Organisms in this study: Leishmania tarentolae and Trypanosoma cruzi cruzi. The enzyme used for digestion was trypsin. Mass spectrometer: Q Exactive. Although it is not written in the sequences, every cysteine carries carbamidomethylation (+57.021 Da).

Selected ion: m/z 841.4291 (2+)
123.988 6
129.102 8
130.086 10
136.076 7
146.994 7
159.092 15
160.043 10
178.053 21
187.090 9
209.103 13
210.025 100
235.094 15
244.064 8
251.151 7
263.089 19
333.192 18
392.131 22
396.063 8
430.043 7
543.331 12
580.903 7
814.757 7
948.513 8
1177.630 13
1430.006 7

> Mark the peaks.
- y1-H2O, 129.102
- y1-NH3, 130.086
- Imm-Y, 136.076
- Imm-W, 159.092
- a2, 235.094
- b2, 263.089
- y2, 333.192
- b3, 392.131
- y4, 543.331
- y7, 948.513
- y9, 1177.630

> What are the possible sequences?
MMELTQKYNPLWK (99%)

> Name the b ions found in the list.
b2 and b3.